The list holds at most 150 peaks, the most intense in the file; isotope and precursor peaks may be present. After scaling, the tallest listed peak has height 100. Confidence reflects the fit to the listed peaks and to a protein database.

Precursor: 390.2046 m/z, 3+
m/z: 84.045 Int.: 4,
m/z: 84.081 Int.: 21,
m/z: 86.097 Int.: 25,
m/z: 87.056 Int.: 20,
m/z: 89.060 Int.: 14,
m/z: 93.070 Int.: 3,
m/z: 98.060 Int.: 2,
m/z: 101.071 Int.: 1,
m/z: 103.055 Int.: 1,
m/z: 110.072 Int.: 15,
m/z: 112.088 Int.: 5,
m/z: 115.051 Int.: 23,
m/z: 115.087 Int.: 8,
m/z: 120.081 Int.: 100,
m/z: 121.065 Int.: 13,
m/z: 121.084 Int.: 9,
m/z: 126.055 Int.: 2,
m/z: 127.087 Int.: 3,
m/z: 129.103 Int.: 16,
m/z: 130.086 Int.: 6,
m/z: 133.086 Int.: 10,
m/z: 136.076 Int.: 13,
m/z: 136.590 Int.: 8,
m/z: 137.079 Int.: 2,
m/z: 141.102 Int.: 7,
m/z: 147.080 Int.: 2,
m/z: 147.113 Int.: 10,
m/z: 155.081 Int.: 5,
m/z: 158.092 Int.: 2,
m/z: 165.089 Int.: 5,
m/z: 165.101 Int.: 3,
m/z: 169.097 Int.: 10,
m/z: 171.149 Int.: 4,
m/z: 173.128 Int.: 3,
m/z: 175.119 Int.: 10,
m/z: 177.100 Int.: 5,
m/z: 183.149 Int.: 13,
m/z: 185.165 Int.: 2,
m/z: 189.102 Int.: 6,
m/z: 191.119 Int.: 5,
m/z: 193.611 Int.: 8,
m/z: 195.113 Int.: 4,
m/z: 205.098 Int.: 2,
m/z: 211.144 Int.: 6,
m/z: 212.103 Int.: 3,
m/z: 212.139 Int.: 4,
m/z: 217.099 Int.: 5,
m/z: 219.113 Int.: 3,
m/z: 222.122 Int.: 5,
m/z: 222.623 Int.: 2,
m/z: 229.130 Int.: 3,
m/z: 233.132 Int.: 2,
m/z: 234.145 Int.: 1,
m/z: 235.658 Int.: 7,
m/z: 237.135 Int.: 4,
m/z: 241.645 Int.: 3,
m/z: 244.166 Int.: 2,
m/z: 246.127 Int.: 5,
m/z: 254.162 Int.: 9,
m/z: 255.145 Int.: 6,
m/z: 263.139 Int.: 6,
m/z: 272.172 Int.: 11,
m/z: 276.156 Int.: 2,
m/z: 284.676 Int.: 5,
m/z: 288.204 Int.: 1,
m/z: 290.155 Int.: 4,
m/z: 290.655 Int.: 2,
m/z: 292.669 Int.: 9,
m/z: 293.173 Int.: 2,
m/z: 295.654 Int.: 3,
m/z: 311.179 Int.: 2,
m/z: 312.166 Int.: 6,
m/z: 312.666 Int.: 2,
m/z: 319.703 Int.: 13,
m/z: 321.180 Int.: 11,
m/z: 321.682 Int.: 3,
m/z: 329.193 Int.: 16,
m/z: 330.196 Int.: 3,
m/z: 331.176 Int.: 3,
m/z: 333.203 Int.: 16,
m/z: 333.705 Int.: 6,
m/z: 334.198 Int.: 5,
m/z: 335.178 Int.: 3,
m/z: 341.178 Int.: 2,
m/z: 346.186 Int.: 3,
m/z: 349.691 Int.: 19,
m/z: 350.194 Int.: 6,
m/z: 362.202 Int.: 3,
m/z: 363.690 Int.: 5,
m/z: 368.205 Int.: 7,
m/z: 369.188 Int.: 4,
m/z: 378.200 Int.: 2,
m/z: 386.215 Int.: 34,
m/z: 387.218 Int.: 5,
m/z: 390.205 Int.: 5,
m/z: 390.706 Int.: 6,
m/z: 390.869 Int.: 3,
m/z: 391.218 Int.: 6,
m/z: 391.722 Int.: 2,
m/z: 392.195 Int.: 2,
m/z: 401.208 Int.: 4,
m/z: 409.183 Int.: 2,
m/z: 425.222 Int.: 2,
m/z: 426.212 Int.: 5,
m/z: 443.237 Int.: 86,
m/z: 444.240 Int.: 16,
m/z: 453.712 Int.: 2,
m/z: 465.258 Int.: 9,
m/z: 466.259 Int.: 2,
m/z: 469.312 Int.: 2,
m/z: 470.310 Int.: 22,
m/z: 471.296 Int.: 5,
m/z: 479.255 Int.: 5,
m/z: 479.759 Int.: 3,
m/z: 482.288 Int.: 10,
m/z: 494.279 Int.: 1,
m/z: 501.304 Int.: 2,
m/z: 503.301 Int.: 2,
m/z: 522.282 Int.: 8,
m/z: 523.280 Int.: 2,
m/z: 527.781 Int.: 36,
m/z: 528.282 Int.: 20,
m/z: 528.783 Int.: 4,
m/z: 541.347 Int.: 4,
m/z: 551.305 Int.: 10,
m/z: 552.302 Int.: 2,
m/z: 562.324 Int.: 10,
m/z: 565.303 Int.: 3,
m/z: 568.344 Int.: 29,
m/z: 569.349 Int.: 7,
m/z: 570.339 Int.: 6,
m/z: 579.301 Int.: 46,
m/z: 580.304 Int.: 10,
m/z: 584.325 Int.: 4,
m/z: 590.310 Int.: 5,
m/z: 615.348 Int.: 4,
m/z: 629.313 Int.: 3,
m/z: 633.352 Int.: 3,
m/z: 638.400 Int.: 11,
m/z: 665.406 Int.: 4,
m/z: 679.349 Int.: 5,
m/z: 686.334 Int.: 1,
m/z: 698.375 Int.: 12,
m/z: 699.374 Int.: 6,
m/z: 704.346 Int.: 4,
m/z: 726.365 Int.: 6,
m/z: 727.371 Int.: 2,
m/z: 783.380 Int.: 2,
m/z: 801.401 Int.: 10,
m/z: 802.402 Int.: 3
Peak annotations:
* 87.056 = a2
* 112.088 = imm. R-NH3
* 115.051 = b2
* 120.081 = imm. F
* 121.084 = imm. F 13C
* 127.087 = internal GP-CO
* 136.590 = y2++
* 155.081 = internal GP
* 158.092 = y1-NH3
* 165.101 = y3++
* 175.119 = y1
* 193.611 = y4++
* 205.098 = internal GF
* 212.103 = b3
* 222.122 = y5++
* 222.623 = y5++ 13C
* 233.132 = b5++
* 254.162 = y2-H2O
* 255.145 = y2-NH3
* 272.172 = y2
* 290.155 = b7++
* 290.655 = b7++ 13C
* 295.654 = y6++
* 312.166 = y3-NH3
* 329.193 = y3
* 330.196 = y3 13C
* 363.690 = b8++
* 368.205 = b4
* 369.188 = y4-NH3
* 386.215 = y4
* 387.218 = y4 13C
* 390.205 = p+++
* 392.195 = b9++
* 401.208 = y9++
* 426.212 = y5-NH3
* 443.237 = y5
* 444.240 = y5 13C
* 465.258 = b5
* 466.259 = b5 13C
* 479.255 = y10++
* 479.759 = y10++ 13C
* 522.282 = b6
* 523.280 = b6 13C
* 527.781 = y11++
* 528.282 = y11++ 13C
* 528.783 = y11++ 13C2
* 551.305 = a7
* 579.301 = b7
* 580.304 = b7 13C
* 590.310 = y6
* 698.375 = a8
* 699.374 = a8 13C
* 704.346 = y8
* 726.365 = b8
* 727.371 = b8 13C
* 801.401 = y9
* 802.402 = y9 13C
Possible sequences:
* GGPRPGGFGGGPR | near certain
Monoisotopic mass: 1167.5897 Da
Error: +1.9 ppm
Bond coverage: 11 of 12
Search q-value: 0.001
From protein: LD07162p (vig, Q9V426)
Location: 388-400
Organism: Drosophila melanogaster
Observed mass: 1167.592 Da

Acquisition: The sample comes from Drosophila melanogaster. The sample: material: third instar larvae; genotype: mef2-Gal4 > UAS-Nep4A::roGFP (muscle overexpression of GFP-tagged Nep4); treatment: bait: Nep4A::roGFP; extract: anti-GFP pull-down, on-bead tryptic digest. The enzyme used for digestion was trypsin. MS used: Q Exactive.